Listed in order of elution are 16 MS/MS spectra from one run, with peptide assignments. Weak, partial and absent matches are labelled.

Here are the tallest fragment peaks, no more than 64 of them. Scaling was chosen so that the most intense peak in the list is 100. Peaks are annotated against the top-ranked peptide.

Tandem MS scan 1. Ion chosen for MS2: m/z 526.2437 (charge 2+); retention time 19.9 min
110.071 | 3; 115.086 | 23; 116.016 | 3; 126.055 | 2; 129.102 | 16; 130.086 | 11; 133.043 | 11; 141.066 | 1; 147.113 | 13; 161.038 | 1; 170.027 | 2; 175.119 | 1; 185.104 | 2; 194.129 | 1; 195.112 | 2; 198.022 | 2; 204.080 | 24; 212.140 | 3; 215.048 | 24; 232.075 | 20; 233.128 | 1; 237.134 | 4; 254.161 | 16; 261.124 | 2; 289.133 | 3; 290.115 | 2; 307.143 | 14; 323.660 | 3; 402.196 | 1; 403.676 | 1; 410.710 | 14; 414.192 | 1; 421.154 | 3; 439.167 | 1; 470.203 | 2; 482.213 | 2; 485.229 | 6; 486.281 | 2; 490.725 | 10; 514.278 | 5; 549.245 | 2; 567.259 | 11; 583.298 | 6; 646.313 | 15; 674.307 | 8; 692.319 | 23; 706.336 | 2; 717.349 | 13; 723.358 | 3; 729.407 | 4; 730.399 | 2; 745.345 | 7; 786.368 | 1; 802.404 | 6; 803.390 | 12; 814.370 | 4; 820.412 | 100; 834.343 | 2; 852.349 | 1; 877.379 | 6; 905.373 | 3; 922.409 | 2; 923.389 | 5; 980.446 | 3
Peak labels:
ion	m/z
y1	147.113
y2	307.143
y3	470.203
y4	567.259
y5	723.358
y6	820.412
y6++	410.710
y7	980.446
y7++	490.725
b2	232.075
b4	485.229
b6	745.345
b7	905.373
y1-H2O	129.102
y1-NH3	130.086
y2-H2O	289.133
y2-NH3	290.115
y4-H2O	549.245
y5-NH3	706.336
y6-NH3	803.390
y6-NH3++	402.196
y7-NH3++	482.213
a2	204.080
a6	717.349
a7	877.379
internal-PY-CO	233.128
internal-PR	254.161
internal-PY	261.124
internal-C[Carbamidomethyl]PR	414.192
internal-PYC[Carbamidomethyl]	421.154
internal-PRPY	514.278
internal-PRPYC[Carbamidomethyl]	674.307
immonium C(cam)	133.043
Putative IDs:
1) AC[Carbamidomethyl]PRPYC[Carbamidomethyl]K - 99%
Error: -1.0 ppm
Intensity explained: 69%
Cleavages seen: 7 of 7
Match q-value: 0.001
Taxon: Homo sapiens
Residues whose order the peaks leave open: none

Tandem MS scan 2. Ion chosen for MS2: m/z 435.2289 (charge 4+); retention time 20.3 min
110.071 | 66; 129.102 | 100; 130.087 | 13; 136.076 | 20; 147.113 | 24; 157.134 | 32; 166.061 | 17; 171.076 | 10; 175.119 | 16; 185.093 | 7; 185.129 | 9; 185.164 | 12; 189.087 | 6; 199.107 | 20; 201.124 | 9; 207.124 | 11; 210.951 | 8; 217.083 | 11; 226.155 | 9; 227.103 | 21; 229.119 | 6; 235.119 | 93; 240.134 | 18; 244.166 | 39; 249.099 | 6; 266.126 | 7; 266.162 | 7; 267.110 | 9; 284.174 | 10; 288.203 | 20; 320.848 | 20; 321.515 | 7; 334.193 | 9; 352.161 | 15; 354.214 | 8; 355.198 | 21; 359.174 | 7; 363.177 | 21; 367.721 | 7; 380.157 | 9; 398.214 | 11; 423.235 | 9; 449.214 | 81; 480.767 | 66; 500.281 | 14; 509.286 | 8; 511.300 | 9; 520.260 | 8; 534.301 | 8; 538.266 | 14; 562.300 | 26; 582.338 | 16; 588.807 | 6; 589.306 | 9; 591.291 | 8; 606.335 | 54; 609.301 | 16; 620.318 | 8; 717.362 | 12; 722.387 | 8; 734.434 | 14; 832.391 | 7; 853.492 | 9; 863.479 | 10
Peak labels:
ion	m/z
y1	147.113
y2	244.166
y4	509.286
y5	606.335
y6	734.434
y6++	367.721
y7	863.479
y8++	480.767
y8+++	320.848
y10++	588.807
b2	235.119
b3	334.193
b4	449.214
b5	562.300
y1-H2O	129.102
y1-NH3	130.087
y2-H2O	226.155
y3-H2O	354.214
y3-NH3	355.198
y5-NH3	589.306
y7-H2O++	423.235
a2	207.124
a5	534.301
internal-TD-CO	189.087
internal-PE-CO	199.107
internal-DI-CO	201.124
internal-TD	217.083
internal-PE	227.103
internal-DI	229.119
internal-HQ	266.126
internal-HVD	352.161
internal-PHQ	363.177
immonium H	110.071
Putative IDs:
1) PHVDITDPEKPHQPK - 99%
Error: +1.1 ppm
Intensity explained: 70%
Cleavages seen: 11 of 14
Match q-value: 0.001
Taxon: Homo sapiens
Residues whose order the peaks leave open: P1-H2, T6-D7, H12-Q13

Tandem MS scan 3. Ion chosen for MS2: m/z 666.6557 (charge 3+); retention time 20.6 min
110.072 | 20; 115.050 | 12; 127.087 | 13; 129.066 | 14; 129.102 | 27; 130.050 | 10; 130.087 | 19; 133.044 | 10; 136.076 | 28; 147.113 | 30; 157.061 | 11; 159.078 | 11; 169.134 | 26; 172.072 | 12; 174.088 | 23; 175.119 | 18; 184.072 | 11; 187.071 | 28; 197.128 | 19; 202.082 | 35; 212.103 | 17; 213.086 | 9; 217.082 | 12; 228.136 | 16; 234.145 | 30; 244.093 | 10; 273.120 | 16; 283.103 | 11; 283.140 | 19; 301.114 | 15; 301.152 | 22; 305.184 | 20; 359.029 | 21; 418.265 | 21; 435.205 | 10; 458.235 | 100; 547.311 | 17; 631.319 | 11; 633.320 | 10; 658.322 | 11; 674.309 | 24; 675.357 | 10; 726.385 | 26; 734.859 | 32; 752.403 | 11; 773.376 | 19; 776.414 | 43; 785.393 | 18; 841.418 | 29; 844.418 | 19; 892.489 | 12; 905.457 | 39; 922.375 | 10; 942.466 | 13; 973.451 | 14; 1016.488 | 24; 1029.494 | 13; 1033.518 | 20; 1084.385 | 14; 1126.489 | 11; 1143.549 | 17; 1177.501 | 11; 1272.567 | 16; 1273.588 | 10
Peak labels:
ion	m/z
y1	147.113
y7	841.418
y8	942.466
y9	1029.494
y10	1143.549
y13++	734.859
y14++	785.393
b2	202.082
b3	301.152
b7	726.385
b12	1272.567
y1-H2O	129.102
y1-NH3	130.087
b2-H2O	184.072
b3-H2O	283.140
a2	174.088
immonium H	110.072
Putative IDs:
1) NSVQTPVENSTN[Deamidated]SQHQVK - 95%
Error: +0.1 ppm
Intensity explained: 30%
Cleavages seen: 11 of 17
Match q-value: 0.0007
Taxon: Homo sapiens
Residues whose order the peaks leave open: N1-S2, P6-V7, S13-V17

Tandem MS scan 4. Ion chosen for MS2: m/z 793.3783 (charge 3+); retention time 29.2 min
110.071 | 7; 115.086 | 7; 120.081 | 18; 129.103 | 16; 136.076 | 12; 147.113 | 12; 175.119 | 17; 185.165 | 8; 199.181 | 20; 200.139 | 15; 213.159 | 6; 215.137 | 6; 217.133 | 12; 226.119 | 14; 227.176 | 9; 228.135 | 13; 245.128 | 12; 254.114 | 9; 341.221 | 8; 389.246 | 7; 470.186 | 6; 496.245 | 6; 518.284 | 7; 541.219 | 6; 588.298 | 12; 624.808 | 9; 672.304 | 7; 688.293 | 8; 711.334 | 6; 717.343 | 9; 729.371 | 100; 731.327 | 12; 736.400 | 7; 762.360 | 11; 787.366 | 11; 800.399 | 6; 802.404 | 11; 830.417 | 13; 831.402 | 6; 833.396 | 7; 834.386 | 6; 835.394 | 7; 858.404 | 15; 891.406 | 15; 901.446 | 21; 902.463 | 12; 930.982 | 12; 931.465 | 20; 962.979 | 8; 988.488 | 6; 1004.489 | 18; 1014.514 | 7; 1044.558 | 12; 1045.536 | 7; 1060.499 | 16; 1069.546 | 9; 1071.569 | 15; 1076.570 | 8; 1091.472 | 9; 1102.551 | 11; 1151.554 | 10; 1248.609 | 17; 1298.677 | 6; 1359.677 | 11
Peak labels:
ion	m/z
y1	147.113
y4	389.246
y5	518.284
y7	762.360
y8	891.406
y9	1004.489
y10	1151.554
y11	1248.609
y11++	624.808
b2	245.128
b6	688.293
b7	787.366
b8	858.404
y1-H2O	129.103
a2	217.133
internal-PQDE	470.186
internal-PFLEED	731.327
immonium F	120.081
Putative IDs:
1) FPQDEAVAPSSPFLEEDEGGKK picked at isotope +1 - 99%
Intensity explained: 28%
Cleavages seen: 12 of 21
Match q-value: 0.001
Taxon: Homo sapiens
Residues whose order the peaks leave open: F1-P2, Q3-A6, P9-S11, E16-D17, G19-K21

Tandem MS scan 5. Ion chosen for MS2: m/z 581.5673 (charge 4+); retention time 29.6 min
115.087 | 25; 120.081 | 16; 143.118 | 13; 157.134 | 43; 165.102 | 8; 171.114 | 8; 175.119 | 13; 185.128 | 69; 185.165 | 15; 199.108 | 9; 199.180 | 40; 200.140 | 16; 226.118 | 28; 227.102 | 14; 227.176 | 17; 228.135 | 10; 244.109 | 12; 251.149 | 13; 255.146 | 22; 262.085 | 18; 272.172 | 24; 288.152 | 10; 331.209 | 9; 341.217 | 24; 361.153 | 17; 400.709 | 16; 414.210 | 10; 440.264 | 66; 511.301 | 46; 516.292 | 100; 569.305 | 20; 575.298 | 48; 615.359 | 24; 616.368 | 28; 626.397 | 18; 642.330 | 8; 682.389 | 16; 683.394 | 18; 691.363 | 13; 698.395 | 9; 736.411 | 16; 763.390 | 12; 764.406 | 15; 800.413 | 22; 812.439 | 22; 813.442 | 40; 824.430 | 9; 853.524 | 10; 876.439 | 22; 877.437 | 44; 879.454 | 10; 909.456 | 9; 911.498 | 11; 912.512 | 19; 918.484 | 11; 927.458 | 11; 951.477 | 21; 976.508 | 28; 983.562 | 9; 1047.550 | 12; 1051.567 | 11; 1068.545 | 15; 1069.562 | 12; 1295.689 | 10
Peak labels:
ion	m/z
y1	175.119
y3	331.209
y5	575.298
y5++	288.152
y7	800.413
y7++	400.709
b2	227.176
b3	341.217
y5-CH4SO	511.301
y7-CH4SO	736.411
a2	199.180
Putative IDs:
1) IINLGPVHPGPLSPEPQPM[Oxidation]GVR picked at isotope +2 - 85%
Intensity explained: 20%
Cleavages seen: 6 of 21
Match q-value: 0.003
Taxon: Homo sapiens
Residues whose order the peaks leave open: L4-E15, P16-Q17, P18-M19, G20-V21

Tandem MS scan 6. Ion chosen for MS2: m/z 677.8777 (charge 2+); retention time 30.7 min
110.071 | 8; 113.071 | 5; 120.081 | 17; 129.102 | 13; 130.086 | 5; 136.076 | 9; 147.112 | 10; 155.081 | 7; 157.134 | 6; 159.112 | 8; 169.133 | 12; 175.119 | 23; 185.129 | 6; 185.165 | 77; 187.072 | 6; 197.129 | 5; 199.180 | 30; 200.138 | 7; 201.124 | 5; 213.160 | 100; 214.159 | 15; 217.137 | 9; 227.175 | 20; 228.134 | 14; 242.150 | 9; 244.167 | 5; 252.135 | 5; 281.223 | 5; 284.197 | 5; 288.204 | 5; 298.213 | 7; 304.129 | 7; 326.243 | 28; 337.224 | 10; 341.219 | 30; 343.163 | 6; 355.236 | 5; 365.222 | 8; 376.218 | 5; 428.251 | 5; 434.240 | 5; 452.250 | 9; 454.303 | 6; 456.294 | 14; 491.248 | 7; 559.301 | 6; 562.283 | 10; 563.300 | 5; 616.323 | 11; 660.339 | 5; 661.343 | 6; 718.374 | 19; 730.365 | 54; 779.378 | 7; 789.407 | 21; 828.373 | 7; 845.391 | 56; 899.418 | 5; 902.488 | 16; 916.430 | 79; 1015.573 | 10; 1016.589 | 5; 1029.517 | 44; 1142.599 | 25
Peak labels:
ion	m/z
y1	175.119
y2	288.204
y4	456.294
y5	616.323
y6	730.365
y7	845.391
y8	916.430
y9	1029.517
y10	1142.599
b2	213.160
b3	326.243
y7-NH3	828.373
a2	185.165
internal-LA-CO	157.134
internal-LA	185.129
internal-AN[Deamidated]	187.072
internal-IL-CO	199.180
internal-IL	227.175
internal-ILA	298.213
Putative IDs:
1) LVILAN[Deamidated]NC[Carbamidomethyl]PALR - 98%
Error: -2.2 ppm
Intensity explained: 60%
Cleavages seen: 9 of 11
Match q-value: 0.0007
Taxon: Homo sapiens
Residues whose order the peaks leave open: L1-V2, P9-A10

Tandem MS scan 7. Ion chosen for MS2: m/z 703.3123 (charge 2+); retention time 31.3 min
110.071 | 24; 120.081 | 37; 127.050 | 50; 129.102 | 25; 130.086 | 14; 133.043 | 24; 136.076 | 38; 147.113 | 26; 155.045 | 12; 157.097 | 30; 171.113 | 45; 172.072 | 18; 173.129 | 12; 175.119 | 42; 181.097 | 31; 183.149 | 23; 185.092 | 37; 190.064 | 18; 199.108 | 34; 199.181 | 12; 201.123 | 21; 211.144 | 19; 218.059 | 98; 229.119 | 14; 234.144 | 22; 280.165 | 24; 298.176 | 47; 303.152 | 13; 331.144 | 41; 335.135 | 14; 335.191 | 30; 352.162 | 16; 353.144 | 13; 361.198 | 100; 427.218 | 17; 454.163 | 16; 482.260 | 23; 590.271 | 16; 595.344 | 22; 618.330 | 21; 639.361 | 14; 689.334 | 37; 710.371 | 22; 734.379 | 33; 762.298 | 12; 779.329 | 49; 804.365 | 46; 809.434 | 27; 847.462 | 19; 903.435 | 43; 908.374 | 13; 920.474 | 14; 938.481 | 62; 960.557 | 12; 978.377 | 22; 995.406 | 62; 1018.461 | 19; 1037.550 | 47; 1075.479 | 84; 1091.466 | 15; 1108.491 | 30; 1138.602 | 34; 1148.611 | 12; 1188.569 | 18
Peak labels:
ion	m/z
y1	175.119
y2	361.198
y4	590.271
y5	689.334
y6	804.365
y7	903.435
y8	1018.461
y9	1075.479
y10	1188.569
b2	218.059
b3	331.144
a1	133.043
a2	190.064
a3	303.152
Putative IDs:
1) C[Carbamidomethyl]GLGDVDVNDWR - 99%
Error: +0.6 ppm
Intensity explained: 32%
Cleavages seen: 9 of 11
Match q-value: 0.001
Residues whose order the peaks leave open: C1-G2, N9-D10

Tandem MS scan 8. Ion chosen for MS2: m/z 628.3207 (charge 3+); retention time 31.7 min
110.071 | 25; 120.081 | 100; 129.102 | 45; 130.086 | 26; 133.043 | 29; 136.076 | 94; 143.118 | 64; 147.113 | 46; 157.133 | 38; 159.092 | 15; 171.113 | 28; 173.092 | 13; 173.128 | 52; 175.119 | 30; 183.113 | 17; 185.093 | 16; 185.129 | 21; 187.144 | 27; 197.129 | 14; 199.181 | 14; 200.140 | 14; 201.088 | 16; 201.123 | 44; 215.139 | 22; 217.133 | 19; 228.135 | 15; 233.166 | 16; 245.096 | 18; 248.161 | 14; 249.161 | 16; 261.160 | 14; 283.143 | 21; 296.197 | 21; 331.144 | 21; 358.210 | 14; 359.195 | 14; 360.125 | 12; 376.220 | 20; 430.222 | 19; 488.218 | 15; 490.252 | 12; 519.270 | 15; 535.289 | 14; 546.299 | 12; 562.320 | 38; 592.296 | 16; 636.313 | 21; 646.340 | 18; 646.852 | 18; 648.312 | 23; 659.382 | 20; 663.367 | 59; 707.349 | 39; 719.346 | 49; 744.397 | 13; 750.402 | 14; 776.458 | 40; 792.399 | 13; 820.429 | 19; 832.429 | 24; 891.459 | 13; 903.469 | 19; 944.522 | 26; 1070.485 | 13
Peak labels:
ion	m/z
y1	147.113
y2	248.161
y3	376.220
y5	562.320
y6	663.367
y7	776.458
b2	201.123
b5	592.296
y1-H2O	129.102
y1-NH3	130.086
y3-H2O	358.210
y3-NH3	359.195
b2-H2O	183.113
b3-H2O	296.197
a2	173.128
internal-DPM[Oxidation]	360.125
immonium Y	136.076
Putative IDs:
1) VTLYDPM[Oxidation]N[Deamidated]GVLTSVQTK - 90%
Error: +0.5 ppm
Intensity explained: 35%
Cleavages seen: 8 of 16
Taxon: Homo sapiens
Residues whose order the peaks leave open: V1-T2, L3-D5, P6-V10, S13-V14

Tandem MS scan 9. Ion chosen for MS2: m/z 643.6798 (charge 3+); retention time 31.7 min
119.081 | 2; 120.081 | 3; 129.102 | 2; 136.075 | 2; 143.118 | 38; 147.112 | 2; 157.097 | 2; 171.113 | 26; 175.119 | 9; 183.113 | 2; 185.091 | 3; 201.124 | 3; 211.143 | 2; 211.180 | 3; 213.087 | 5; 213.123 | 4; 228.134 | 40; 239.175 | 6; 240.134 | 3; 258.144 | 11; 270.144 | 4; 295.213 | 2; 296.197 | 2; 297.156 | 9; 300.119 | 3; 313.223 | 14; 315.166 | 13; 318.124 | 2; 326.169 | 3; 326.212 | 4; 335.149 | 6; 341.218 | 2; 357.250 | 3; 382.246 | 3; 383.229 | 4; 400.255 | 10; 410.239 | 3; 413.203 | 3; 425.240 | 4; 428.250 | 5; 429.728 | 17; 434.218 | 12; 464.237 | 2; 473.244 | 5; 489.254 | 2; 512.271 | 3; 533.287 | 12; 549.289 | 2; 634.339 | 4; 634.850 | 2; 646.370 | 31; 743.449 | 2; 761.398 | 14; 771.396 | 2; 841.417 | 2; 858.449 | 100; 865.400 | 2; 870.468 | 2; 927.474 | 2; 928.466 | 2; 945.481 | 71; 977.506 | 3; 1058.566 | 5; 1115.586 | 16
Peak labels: no assignments
Putative IDs: no reliable match

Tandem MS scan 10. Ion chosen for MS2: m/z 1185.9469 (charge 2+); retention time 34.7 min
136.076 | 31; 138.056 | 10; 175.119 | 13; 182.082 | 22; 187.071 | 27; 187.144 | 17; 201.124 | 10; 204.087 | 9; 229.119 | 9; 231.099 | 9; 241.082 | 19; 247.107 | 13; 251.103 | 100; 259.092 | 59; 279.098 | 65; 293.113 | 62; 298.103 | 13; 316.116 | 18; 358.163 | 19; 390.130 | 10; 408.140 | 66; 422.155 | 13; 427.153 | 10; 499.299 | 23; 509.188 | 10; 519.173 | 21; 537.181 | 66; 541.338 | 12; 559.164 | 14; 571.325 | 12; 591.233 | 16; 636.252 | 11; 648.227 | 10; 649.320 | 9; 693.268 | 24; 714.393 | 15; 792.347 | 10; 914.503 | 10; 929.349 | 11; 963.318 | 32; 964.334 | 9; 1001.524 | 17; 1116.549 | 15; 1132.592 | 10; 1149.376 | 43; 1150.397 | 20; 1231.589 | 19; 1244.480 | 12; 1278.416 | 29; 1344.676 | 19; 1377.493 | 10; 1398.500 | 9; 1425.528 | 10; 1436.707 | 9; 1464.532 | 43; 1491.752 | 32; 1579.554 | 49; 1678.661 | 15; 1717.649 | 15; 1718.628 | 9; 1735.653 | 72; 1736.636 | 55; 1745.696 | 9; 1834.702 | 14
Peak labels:
ion	m/z
y1	182.082
y4	519.173
y8	963.318
y10	1149.376
y11	1278.416
y12	1377.493
y13	1464.532
y14	1579.554
y16	1735.653
y17	1834.702
b2	279.098
b3	408.140
b4	537.181
b5	636.252
b6	693.268
b7	792.347
y2-H2O	293.113
y16-H2O	1717.649
b3-H2O	390.130
a2	251.103
a4	509.188
internal-EG	187.071
internal-EV-CO	201.124
internal-EV	229.119
internal-EE-CO	231.099
internal-EE-H2O	241.082
internal-EE	259.092
internal-EGE-H2O	298.103
internal-EGE	316.116
internal-EEV	358.163
internal-YEE	422.155
immonium Y	136.076
Putative IDs:
1) DYEEVGVDSVEGEGEEEGEEY, carrying a sodium ion in place of a proton (+21.982 Da) at an undetermined site - 90%

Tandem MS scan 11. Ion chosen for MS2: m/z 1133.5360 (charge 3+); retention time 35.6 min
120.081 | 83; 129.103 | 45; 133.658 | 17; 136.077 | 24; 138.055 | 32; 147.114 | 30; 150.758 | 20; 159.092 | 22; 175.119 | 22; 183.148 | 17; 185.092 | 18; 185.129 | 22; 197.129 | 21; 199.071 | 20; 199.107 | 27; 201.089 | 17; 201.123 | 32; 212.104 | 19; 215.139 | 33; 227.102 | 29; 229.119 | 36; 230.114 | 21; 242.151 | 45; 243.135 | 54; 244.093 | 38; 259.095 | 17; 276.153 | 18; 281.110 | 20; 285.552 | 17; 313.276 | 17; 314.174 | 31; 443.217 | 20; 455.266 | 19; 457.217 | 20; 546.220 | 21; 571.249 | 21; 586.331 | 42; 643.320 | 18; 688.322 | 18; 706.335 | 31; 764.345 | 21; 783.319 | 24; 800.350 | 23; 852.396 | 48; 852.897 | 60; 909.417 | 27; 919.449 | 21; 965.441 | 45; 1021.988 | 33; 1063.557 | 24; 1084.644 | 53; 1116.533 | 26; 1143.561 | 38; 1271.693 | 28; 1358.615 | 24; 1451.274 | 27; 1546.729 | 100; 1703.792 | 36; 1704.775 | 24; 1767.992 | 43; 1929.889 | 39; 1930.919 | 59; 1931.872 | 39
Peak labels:
ion	m/z
y1	147.114
y2	276.153
y14	1703.792
y14++	852.396
y16	1929.889
y16++	965.441
y17++	1021.988
b2	243.135
b7	800.350
y1-H2O	129.103
b7-NH3	783.319
a2	215.139
y14++ 13C	852.897
Putative IDs:
1) IENEENAIEAIELPEPEAMELERVDEEEK picked at isotope +1 - 90%
Intensity explained: 25%
Cleavages seen: 7 of 28
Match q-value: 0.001
Taxon: Homo sapiens
Residues whose order the peaks leave open: I1-E2, N3-A7, I8-E12, P14-E15, P16-E27

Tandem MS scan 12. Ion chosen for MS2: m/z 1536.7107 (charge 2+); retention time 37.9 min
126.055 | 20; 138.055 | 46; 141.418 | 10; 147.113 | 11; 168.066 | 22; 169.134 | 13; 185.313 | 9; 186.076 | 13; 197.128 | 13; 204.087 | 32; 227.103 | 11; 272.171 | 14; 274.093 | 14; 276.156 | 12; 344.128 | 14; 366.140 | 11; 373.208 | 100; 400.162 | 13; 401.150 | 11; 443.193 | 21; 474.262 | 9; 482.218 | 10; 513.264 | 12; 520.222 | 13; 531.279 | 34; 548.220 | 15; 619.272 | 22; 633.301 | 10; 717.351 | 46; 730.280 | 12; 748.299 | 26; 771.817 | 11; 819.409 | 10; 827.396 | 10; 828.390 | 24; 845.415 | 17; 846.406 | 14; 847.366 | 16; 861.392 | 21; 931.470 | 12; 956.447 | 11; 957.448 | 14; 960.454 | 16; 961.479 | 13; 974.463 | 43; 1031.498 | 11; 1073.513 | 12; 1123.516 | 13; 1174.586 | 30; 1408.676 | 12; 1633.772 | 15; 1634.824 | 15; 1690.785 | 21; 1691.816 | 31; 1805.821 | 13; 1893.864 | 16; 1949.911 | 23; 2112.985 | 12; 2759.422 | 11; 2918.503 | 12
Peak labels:
ion	m/z
y1	147.113
y2	276.156
y3	373.208
y4	474.262
y5	531.279
y6	717.351
y7	845.415
y8	974.463
y9	1073.513
y10	1174.586
y12	1408.676
y14	1633.772
y15	1690.785
b2	197.128
b4	443.193
b8	847.366
b9	960.454
b10	1123.516
y5-H2O	513.264
y7-H2O	827.396
y7-NH3	828.390
y8-H2O	956.447
y8-NH3	957.448
a2	169.134
internal-PE	227.103
internal-PMN[Deamidated]	344.128
internal-PMN[Deamidated]G	401.150
internal-PMN[Deamidated]GF	548.220
Putative IDs:
1) VPMN[Deamidated]GFAELYGSNGPQSFTVEQWGTPEK picked at isotope +1 - 90%
Intensity explained: 52%
Cleavages seen: 18 of 27
Taxon: Homo sapiens
Residues whose order the peaks leave open: V1-P2, M3-N4, G5-E8, G11-N13, P15-Q16, S17-F18

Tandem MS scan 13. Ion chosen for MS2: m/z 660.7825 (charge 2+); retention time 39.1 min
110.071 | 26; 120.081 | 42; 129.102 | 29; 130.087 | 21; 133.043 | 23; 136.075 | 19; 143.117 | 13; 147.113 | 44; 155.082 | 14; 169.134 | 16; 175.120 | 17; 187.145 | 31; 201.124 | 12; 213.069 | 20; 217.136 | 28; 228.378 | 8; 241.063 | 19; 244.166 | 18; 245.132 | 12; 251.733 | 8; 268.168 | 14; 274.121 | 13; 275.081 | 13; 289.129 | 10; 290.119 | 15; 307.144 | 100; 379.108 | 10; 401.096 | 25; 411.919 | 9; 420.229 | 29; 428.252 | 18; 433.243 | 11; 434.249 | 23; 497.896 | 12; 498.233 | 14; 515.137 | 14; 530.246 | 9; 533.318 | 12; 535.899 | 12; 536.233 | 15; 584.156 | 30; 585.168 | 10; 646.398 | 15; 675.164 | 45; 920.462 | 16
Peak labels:
ion	m/z
y1	147.113
y2	307.144
y3	420.229
y4	533.318
y5	646.398
y7	920.462
b2	241.063
b3	401.096
b4	515.137
b5	675.164
y1-H2O	129.102
y1-NH3	130.087
y2-NH3	290.119
a2	213.069
internal-C[Carbamidomethyl]L	274.121
internal-C[Carbamidomethyl]N	275.081
immonium C(cam)	133.043
Putative IDs:
1) C[Pyro-carbamidomethyl]PC[Carbamidomethyl]NC[Carbamidomethyl]LLIC[Carbamidomethyl]K - 75%

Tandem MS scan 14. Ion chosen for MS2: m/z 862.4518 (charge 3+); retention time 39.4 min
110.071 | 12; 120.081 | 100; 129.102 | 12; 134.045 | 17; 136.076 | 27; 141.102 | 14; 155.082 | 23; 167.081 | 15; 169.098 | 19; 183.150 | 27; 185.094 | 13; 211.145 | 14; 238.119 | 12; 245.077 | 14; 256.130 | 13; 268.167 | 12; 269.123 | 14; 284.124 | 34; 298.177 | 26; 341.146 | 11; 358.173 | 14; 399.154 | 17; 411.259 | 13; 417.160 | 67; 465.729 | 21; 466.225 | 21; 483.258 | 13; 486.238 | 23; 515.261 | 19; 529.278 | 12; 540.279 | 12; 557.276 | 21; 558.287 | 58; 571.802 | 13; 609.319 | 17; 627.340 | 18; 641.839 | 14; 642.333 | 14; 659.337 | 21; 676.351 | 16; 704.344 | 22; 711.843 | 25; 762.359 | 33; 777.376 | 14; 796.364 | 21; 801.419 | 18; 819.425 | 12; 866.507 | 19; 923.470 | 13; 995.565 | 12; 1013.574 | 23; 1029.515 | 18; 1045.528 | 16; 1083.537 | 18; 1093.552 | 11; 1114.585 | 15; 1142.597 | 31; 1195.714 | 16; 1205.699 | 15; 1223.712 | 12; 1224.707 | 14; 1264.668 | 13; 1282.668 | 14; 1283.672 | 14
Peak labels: no assignments
Putative IDs: no reliable match

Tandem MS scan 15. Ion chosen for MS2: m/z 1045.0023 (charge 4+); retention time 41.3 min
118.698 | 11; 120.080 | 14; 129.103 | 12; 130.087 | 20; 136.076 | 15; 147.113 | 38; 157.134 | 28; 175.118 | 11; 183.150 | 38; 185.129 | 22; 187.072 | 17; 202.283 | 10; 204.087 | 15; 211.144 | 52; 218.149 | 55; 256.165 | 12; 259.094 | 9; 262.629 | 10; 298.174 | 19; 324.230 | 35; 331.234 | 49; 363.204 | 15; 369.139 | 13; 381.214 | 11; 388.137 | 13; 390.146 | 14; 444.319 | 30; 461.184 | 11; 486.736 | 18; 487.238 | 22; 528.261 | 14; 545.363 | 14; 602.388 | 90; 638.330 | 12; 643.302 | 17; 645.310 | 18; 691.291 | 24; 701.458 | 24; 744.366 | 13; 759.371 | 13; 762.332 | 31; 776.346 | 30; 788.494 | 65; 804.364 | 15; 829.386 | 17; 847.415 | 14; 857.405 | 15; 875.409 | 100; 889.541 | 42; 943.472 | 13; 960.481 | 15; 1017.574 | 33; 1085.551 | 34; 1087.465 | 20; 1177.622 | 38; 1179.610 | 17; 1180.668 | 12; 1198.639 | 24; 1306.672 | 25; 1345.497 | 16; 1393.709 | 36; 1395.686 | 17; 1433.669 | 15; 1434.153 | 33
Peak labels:
ion	m/z
y1	147.113
y2	218.149
y3	331.234
y4	444.319
y5	545.363
y6	602.388
y7	701.458
y8	788.494
y9	889.541
y10	1017.574
y11	1177.622
y12	1306.672
y13	1393.709
y26++	1433.669
b2	185.129
b3	256.165
b7	645.310
b8	776.346
b9	875.409
b11	1085.551
b12	1198.639
y1-H2O	129.103
y1-NH3	130.087
b9-H2O	857.405
a2	157.134
a9	847.415
internal-PL-CO	183.150
internal-GE	187.072
internal-PL	211.144
internal-EE	259.094
internal-PLS	298.174
internal-PLL	324.230
internal-EEE	388.137
internal-C[Carbamidomethyl]QT	390.146
Putative IDs:
1) AIASC[Carbamidomethyl]AAMVPLLLPLSTEN[Deamidated]GEEEEEQSEC[Carbamidomethyl]QTSVGTLLAK - 85%
Error: +0.0 ppm
Intensity explained: 69%
Cleavages seen: 21 of 38
Taxon: Homo sapiens
Residues whose order the peaks leave open: A1-I2, S4-A7, P10-L11, P14-Q26

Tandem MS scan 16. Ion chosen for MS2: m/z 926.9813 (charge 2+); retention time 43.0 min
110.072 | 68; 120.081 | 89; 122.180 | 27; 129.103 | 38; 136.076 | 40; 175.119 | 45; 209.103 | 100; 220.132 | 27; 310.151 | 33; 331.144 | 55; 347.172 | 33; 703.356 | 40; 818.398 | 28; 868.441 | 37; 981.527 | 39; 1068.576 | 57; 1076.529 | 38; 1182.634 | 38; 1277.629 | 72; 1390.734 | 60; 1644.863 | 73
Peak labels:
ion	m/z
y1	175.119
y8	868.441
y9	981.527
y10	1068.576
y15	1644.863
b2	209.103
b3	310.151
immonium H	110.072
immonium F	120.081
immonium Y	136.076
Putative IDs:
1) AHTSFQISLSVSYIGSR - 90%
Error: +0.1 ppm
Intensity explained: 56%
Cleavages seen: 6 of 16
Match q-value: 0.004
Taxon: Bos taurus
Residues whose order the peaks leave open: A1-H2, S4-I7, S10-S16

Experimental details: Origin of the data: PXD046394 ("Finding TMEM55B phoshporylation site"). Sample organism: Homo sapiens. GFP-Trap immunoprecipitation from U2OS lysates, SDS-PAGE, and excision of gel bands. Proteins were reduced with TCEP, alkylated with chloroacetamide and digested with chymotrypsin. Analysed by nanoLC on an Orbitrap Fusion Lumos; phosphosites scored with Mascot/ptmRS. Recorded for this sample: strain: U2OS; material: cells; genotype: TMEM55B wild type-GFP expression (adenovirus); extract: GFP pull-down, gel band, chymotrypsin digest. Instrument: Orbitrap Fusion Lumos (fragmentation by HCD).